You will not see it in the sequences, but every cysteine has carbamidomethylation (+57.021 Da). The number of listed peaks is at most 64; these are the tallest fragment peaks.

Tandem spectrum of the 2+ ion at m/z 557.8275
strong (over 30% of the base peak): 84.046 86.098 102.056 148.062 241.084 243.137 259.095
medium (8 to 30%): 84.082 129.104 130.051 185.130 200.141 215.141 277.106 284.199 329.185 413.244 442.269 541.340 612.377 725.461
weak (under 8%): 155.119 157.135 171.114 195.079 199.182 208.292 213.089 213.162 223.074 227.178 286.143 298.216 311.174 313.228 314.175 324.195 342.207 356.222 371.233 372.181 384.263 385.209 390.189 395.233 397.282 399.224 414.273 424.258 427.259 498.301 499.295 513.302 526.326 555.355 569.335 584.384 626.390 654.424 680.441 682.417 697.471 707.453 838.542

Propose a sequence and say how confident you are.
* (ac)-VTAKAVLDQK | good, 95%

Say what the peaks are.
243.14 = b2; 314.18 = b3; 442.27 = b4; 513.30 = b5; 612.38 = b6; 725.46 = b7; 129.10 = y1-H2O; 424.26 = b4-H2O; 707.45 = b7-H2O; 215.14 = a2; 414.27 = a4; 584.38 = a6; 697.47 = a7; 284.20 = internal AVL; 399.22 = internal AVLD; 84.05 = imm Q-NH3; 84.08 = imm K-NH3; 86.10 = imm L/I

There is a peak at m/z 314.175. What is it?
Identity of m/z 314.175: b3 - the first 3 residues (VTA), charge 1+.

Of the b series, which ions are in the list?
b2, b3, b4, b5, b6 and b7.

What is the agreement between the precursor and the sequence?
The error is +1.0 ppm relative to the theoretical m/z of 557.8270.